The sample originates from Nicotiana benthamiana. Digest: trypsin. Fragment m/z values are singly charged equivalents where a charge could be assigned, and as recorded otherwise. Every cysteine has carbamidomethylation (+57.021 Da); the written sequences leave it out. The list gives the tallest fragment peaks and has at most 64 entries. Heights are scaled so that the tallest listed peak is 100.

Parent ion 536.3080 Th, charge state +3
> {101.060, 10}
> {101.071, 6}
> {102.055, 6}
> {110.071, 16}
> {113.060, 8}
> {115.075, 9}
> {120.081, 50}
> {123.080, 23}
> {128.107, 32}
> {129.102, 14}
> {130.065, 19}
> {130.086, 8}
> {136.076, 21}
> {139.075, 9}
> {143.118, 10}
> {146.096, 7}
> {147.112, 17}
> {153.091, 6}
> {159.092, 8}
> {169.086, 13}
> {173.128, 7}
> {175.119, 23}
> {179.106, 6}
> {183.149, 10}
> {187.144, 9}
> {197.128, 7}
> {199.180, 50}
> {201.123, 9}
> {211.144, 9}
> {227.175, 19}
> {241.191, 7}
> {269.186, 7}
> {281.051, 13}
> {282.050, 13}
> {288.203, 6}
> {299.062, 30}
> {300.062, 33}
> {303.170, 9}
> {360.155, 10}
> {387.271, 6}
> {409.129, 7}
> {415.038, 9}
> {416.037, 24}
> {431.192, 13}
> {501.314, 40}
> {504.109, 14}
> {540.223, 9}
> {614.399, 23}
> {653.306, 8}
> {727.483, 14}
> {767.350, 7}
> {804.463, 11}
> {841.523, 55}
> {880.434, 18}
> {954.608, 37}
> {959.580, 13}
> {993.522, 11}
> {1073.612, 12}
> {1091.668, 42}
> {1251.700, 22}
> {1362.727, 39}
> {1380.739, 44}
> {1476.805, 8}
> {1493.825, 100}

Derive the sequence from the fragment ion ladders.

Neutral precursor mass: 1605.902 Da, from m/z 536.3080 at charge 3+.

The y-ion series, read from the C-terminus, with a start of 19.018 (water plus a proton):
y1 175.119: +156.101 = R
y2 288.203: +113.084 = L/I
y3 387.271: +99.068 = V
y4 501.314: +114.043 = N
y5 614.399: +113.085 = L/I
y6 727.483: +113.084 = L/I
y7 841.523: +114.040 = N
y8 954.608: +113.085 = L/I
y9 1091.668: +137.060 = H
y10 1251.700: +160.032 = C(+57.02)
y11 1380.739: +129.039 = E
y12 1493.825: +113.086 = L/I
Between the last y ion and the whole peptide (MH+): 113.08 = L/I

b series (read from the N-terminus; start 1.007, a proton):
b2 227.175: +226.168 = possibly L/I + L/I
b ion 653.306: +426.131 = a gap, left open
b ion 880.434: +227.128 = a gap, perhaps A + R, or L/I + N, or Q + V
b ion 993.522: +113.088 = L/I

It matches ILECHLNLLNVIR, which is 1605.902 Da by calculation. Caveat: nothing in these steps tells L from I.

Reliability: secure
Explained peaks: 1493.825 y12; 841.523 y7; 199.180 a2; 1380.739 y11; 1091.668 y9; 501.314 y4; 1362.727 y11-H2O; 954.608 y8; 175.119 y1; 614.399 y5; 1251.700 y10; 227.175 b2; 880.434 b7; 110.071 imm. H; 727.483 y6; 993.522 b8; 540.223 int(LECH); 1476.805 y12-NH3; 653.306 b5; 387.271 y3; 102.055 imm. E; 288.203 y2